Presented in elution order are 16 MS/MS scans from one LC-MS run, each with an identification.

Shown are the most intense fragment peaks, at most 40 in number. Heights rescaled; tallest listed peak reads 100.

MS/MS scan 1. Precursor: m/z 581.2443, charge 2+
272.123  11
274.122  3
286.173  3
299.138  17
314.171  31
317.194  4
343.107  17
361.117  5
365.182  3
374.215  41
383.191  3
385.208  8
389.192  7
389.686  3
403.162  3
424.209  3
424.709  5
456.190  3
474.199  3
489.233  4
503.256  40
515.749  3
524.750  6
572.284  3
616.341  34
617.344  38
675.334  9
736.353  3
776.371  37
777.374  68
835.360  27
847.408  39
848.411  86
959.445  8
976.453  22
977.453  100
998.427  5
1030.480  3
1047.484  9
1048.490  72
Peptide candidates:
  YYC[+57.0215]EELER	highly likely, 90%
Formula: C50H72N12O18S | Mass error: -5.8 ppm | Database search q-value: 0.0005
Annotation: a2 299.138, y5 675.334, y6 835.360, y7 998.427
Apparently also in the isolation window: IAEAC[+57.0215]LEGAAR, charge 2, m/z 580.79; its peaks: b3 314.171, y3 317.194, y4 374.215, b4 385.208, y5 503.256, y6 616.341, y7 776.371, y8 847.408, y9 976.453, y10 1047.484

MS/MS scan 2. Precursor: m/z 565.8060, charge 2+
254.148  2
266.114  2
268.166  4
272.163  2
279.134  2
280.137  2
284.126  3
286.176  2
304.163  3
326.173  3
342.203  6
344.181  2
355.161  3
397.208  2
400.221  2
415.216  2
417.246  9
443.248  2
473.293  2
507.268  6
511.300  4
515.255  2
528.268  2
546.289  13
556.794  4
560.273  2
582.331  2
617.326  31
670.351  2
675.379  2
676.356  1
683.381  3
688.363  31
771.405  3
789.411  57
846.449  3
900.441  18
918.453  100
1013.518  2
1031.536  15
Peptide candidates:
  VLETAAELER	almost certain, 99%
Formula: C48H83N13O18 | Mass error: -0.4 ppm | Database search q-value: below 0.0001
Annotation: y2 304.163, internal-LET-H2O 326.173, b3 342.203, internal-LET 344.181, y3-NH3 400.221, internal-LETA 415.216, y3 417.246, b4 443.248, y9-H2O^2 507.268, y4 546.289, y5 617.326, y6-H2O 670.351, y6 688.363, y7-H2O 771.405, y7 789.411, y8-H2O 900.441, y8 918.453, y9-H2O 1013.518, y9 1031.536

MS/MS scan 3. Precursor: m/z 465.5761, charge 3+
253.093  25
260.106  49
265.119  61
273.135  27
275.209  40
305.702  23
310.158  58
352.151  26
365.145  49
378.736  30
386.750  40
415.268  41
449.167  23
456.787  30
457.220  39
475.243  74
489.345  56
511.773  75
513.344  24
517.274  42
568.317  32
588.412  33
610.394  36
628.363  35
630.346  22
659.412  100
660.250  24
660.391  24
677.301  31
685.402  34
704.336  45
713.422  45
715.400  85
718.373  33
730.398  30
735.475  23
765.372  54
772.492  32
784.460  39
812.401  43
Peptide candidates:
  MQLPLGAEDKHR	highly likely, 90%
Formula: C59H99N19O18S | Mass error: -5.1 ppm | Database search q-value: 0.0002 | Taxon: Myxococcus xanthus
Annotation: b2 260.106, y9^2 511.773, y10^2 568.317, y7 812.401

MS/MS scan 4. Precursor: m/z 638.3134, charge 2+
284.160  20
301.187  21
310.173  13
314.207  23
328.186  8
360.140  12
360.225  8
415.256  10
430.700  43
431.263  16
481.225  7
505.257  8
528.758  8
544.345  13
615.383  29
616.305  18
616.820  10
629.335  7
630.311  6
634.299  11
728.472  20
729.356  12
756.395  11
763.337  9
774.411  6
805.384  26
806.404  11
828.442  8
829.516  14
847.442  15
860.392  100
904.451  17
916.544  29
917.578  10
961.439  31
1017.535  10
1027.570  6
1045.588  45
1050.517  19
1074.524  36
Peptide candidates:
  GDFGAVVEAEPGK	highly likely, 90%
Formula: C56H86N14O20 | Mass error: -1.6 ppm | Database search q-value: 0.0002
Annotation: y3-NH3 284.160, y3 301.187, y6 630.311, y8 828.442
Apparently also in the isolation window: TVLTPEEAMQR, charge 2, m/z 637.82; its peaks: b3 314.207, b4 415.256, y4 505.257, y5 634.299, y6 763.337, y7 860.392, y8 961.439, y9 1074.524

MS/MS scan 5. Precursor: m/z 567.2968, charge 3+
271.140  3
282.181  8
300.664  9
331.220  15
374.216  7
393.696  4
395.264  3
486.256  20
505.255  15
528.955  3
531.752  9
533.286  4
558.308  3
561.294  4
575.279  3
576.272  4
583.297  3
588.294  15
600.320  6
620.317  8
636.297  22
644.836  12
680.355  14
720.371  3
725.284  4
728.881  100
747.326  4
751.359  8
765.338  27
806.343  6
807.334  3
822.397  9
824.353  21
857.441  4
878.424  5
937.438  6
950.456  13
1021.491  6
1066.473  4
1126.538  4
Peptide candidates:
  DKPAILFEGEPGDRR	almost certain, 99%
Formula: C74H118N22O24 | Mass error: -0.2 ppm | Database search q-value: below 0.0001
Annotation: internal-PAI 282.181, y5^2 300.664, y2 331.220, y7^2 393.696, internal-PAIL 395.264, y13^3 486.256, y14^3 528.955, y9^2 531.752, prec-H2O^3 561.294, y5-NH3 583.297, y10^2 588.294, y5 600.320, y11^2 644.836, y12^2 680.355, y13-NH3^2 720.371, y13^2 728.881
Apparently also in the isolation window: VGNHDETAIEMMQAR, charge 3, m/z 567.93; its peaks: b3 271.140, y3 374.216, y4 505.255, y5 636.297, y6 765.338, b8 824.353, y7 878.424, b9 937.438, b10 1066.473

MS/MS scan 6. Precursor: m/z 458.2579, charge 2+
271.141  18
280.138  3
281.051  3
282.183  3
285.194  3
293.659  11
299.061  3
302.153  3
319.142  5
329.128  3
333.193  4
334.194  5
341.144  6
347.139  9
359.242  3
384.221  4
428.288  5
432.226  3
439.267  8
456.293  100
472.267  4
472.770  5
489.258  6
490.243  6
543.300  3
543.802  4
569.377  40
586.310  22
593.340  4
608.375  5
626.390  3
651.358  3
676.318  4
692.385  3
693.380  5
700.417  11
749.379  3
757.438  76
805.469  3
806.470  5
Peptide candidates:
  SAGMLPALR	almost certain, 99%
Formula: C39H70N12O11S | Mass error: +0.5 ppm | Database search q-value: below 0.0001
Annotation: internal-LPA 282.183, y5^2 285.194, internal-GML 302.153, a4 319.142, b4-H2O 329.128, b4 347.139, y3 359.242, y4-NH3 439.267, y4 456.293, y5 569.377, y6 700.417, y7 757.438

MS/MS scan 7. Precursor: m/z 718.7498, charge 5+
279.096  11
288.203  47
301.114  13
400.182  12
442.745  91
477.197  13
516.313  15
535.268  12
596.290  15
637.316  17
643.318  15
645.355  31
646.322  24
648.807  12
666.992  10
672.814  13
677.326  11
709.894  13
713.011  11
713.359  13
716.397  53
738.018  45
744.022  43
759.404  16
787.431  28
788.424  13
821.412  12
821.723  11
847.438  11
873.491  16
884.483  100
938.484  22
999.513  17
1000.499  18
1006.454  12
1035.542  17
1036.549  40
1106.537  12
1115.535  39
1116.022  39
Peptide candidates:
  LGHGPDAKETANPPVHVYDSSGPYTDPAAELDLR	highly likely, 90%
Formula: C157H237N43O54 | Mass error: +0.1 ppm | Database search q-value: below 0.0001 | Taxon: Myxococcus xanthus
Annotation: internal-YD 279.096, y2 288.203, y8^2 442.745, internal-PYTD 477.197, y4 516.313, b12^2 596.290, y5 645.355, b19^3 666.992, y6 716.397, b22^3 744.022, y7 787.431, y8 884.483, y9 999.513, b22^2 1115.535
Apparently also in the isolation window: DANVYLIGEEVGR, charge 2, m/z 717.87; its peaks: b3 301.114, b4 400.182, y7 759.404, y9 1035.542

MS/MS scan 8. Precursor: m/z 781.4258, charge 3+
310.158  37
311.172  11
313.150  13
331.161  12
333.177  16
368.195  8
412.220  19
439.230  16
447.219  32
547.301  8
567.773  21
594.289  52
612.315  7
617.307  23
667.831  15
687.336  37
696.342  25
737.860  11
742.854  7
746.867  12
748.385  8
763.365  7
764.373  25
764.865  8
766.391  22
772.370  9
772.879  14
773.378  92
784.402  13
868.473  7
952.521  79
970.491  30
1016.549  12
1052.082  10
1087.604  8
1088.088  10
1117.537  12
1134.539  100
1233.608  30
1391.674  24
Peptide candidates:
  APAAQPAPGVRPEPTVLPLSSMR	highly likely, 90%
Formula: C103H172N30O30S | Mass error: -0.9 ppm | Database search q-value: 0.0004 | Taxon: Myxococcus xanthus
Annotation: b4 311.172, internal-PAAQ 368.195, b5 439.230, b8-NH3 687.336, y16^2 868.473, y18^2 952.521, b11 1016.549, y20^2 1052.082, y21^2 1087.604

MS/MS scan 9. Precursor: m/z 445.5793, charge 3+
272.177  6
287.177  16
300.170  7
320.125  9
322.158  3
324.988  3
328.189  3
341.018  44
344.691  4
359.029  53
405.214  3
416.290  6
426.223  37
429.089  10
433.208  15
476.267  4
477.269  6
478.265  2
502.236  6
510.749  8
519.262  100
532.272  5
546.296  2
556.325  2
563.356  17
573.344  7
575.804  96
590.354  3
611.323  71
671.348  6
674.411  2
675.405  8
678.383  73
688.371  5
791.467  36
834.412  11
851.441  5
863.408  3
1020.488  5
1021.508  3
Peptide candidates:
  LAIWYDELRR	almost certain, 99%
Formula: C62H95N17O16 | Mass error: +1.3 ppm | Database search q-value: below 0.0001
Annotation: internal-IW-CO 272.177, y4^2 287.177, internal-IW 300.170, y5^2 344.691, y6^2 426.223, y7-NH3^2 510.749, y7^2 519.262, y4-NH3 556.325, y4 573.344, y8^2 575.804, y9^2 611.323, y5-NH3 671.348, y5 688.371, y6-NH3 834.412, y6 851.441, y7-NH3 1020.488

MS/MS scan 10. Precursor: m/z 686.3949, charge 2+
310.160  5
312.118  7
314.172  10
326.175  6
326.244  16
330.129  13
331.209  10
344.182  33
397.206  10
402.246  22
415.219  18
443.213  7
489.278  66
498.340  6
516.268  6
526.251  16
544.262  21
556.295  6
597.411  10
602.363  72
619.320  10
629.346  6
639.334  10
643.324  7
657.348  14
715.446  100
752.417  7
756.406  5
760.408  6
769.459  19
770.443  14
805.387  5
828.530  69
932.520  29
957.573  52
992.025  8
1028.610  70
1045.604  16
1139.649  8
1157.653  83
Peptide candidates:
  TLEAEILLSAVGR	almost certain, 99%
Formula: C60H106N16O20 | Mass error: -1.2 ppm | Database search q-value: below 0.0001
Annotation: internal-EAE-H2O 312.118, internal-LEA 314.172, internal-EAE 330.129, y3 331.209, b3 344.182, b4-H2O 397.206, y4 402.246, b4 415.219, internal-LEAE 443.213, y5 489.278, a5 516.268, b5-H2O 526.251, b5 544.262, y6 602.363, b6-H2O 639.334, b6 657.348, y7 715.446, b7-H2O 752.417, y8 828.530, y9 957.573, y10 1028.610, y11-H2O 1139.649, y11 1157.653
Apparently also in the isolation window: VLILYGDVPLLR, charge 2, m/z 685.92; its peaks: b3 326.244, y4 498.340, y5 597.411, y7 769.459, y8 932.520, y9 1045.604

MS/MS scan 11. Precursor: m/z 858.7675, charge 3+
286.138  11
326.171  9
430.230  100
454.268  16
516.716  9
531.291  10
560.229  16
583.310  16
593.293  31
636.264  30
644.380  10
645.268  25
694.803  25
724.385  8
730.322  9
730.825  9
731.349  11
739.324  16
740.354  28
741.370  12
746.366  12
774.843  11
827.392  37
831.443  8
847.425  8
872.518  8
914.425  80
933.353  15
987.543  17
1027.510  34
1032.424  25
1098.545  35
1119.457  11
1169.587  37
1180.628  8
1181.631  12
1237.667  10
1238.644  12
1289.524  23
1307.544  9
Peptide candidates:
  AVDVYGEIAQQYGPYYLIADIGR	highly likely, 90%
Formula: C119H176N28O36 | Mass error: +0.2 ppm | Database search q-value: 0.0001
Annotation: b3 286.138, y5 531.291, y6 644.380, b8 847.425, y10 1180.628, y10 iso1 1181.631, y11 1237.667
Apparently also in the isolation window: YDAHPMSMVSSTVAALSSFYPDAK, charge 3, m/z 859.06; its peaks: y4 430.230, y5 593.293, y8 914.425, y9 1027.510, y11 1169.587, b12 1307.544

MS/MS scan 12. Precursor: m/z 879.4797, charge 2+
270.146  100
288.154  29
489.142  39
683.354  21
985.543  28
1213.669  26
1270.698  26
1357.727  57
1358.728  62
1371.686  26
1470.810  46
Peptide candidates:
  STVLSGDIDALESLLPK	highly likely, 90%
Formula: C77H132N18O28 | Mass error: -0.6 ppm | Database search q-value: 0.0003 | Taxon: Myxococcus xanthus
Annotation: b3-H2O 270.146, b3 288.154, y9 985.543, y11 1213.669, y12 1270.698, y13 1357.727, y13 iso1 1358.728, y14 1470.810

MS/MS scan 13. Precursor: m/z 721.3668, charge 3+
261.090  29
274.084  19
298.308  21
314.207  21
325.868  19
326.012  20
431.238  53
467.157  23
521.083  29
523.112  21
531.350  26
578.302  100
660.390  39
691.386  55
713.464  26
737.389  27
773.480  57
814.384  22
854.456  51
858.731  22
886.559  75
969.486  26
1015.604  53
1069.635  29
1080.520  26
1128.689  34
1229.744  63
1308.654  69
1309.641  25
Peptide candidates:
  APVANAGGVLDDLDYLFGQAR	highly likely, 90%
Formula: C96H148N26O31 | Mass error: -0.8 ppm | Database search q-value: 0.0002 | Taxon: Myxococcus xanthus
Annotation: y4 431.238, y5 578.302, y6 691.386, b9 737.389, y7 854.456, y8 969.486, b12 1080.520, b14 1308.654
Apparently also in the isolation window: VLTLELLEGLTLK, charge 2, m/z 721.45; its peaks: b3 314.207, y5 531.350, y6 660.390, y7 773.480, y8 886.559, y9 1015.604, y10 1128.689, y11 1229.744

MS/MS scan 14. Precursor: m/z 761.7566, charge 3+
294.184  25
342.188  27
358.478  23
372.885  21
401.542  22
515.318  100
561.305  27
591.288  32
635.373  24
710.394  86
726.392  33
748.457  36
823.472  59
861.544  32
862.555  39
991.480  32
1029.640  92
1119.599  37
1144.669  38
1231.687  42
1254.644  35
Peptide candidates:
  IPGTPPFIQTSDPALIEVIFK	highly likely, 90%
Formula: C109H171N23O30 | Mass error: -3.6 ppm | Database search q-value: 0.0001 | Taxon: Myxococcus xanthus
Annotation: y2 294.184, y9^2 515.318, y5 635.373, b7 710.394, y6 748.457, b8 823.472, y7 861.544, y9 1029.640, y10 1144.669, y11 1231.687, b12 1254.644

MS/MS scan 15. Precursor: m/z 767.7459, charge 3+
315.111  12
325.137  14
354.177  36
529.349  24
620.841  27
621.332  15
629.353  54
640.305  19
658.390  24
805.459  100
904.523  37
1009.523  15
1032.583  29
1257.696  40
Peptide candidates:
  ATTPC[+57.0215]TVLSLPQQVFEGLIAR	highly likely, 90%
Formula: C102H169N27O31S | Mass error: -1.7 ppm | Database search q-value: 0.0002 | Taxon: Myxococcus xanthus
Annotation: internal-PQQ 354.177, y5 529.349, y11-NH3^2 620.841, y11^2 629.353, y6 658.390, y7 805.459, y8 904.523, y9 1032.583, y11 1257.696

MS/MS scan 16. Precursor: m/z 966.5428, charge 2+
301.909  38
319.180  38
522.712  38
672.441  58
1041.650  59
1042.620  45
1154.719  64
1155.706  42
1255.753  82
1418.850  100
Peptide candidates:
  LGEDVYTLQQISALILR	highly likely, 90%
Formula: C87H146N22O27 | Mass error: -0.9 ppm | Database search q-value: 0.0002 | Taxon: Myxococcus xanthus
Annotation: y6 672.441, y9 1041.650, y10 1154.719, y11 1255.753, y12 1418.850

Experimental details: The sample is from Myxococcus xanthus. Conditions of this sample: material: cells; treatment: biotin 100 µM and cephalexin 35 µg/ml; time: 4 h; medium: 1% CTT liquid medium; extract: streptavidin enrichment of biotinylated proteins, on-bead tryptic digest. The digesting enzyme was trypsin. How were the spectra acquired? On Orbitrap Exploris 480, using HCD.